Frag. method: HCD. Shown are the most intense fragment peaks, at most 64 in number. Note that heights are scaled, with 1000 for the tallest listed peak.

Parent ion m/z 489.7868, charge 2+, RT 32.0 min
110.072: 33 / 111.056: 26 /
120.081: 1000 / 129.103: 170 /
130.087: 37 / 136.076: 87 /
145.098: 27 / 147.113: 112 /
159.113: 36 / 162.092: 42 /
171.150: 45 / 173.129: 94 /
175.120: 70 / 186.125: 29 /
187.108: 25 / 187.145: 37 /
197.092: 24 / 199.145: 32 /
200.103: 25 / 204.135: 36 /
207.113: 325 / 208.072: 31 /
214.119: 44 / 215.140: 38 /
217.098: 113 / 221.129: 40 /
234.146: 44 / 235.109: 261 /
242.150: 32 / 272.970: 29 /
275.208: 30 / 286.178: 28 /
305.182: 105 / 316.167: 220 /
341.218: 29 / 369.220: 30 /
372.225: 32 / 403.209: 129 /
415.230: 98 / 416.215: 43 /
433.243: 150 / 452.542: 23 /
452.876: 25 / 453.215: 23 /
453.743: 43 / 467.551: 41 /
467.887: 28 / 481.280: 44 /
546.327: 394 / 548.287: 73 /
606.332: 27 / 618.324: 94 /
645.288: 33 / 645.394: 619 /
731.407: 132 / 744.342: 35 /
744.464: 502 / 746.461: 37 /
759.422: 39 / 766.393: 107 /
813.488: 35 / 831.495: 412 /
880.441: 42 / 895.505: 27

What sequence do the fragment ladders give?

The precursor, m/z 489.7868 with charge state 2+, has neutral mass 977.559 Da.

The y ions, taken from the C-terminus, build up from water plus a proton (19.018):
y1 147.113: +128.095 = K
y2 234.146: +87.033 = S
y3 305.182: +71.036 = A
y? 645.394: +340.212 = a stretch of undetermined residues
y? 744.464: +99.070 = V
y? 831.495: +87.031 = S
From the end of the y ladder to the whole peptide (MH+): 147.07 = F

The b ladder begins at 1.007 (a proton) and is read from the N-terminus:
b2 235.109: +234.102 = tentatively A + Y, or F + S, or H + P, order unknown
b4 433.243: +198.134 = a mass that would fit V + V
b5 546.327: +113.084 = L/I

b 433.243 plus y 645.394 differs from the neutral mass plus two protons by 99.06 = V
b 546.327 plus y 305.182 differs from the neutral mass plus two protons by 128.06 = Q

Matched to FSVVIQASK, 977.555 Da calc. Telling L from I takes more than these masses.

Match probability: 99%
Ions assigned: 120.081 Imm-F; 129.103 y1-H2O; 130.087 y1-NH3; 147.113 y1; 159.113 internal-SV-CO; 171.150 internal-VV-CO; 187.108 internal-SV; 199.145 internal-VV; 200.103 internal-QA; 207.113 a2; 217.098 b2-H2O; 234.146 y2; 235.109 b2; 242.150 internal-IQ; 286.178 internal-SVV; 305.182 y3; 316.167 b3-H2O; 341.218 internal-VIQ; 415.230 b4-H2O; 416.215 y4-NH3; 433.243 b4; 546.327 b5; 645.394 y6; 744.464 y7; 813.488 y8-H2O; 831.495 y8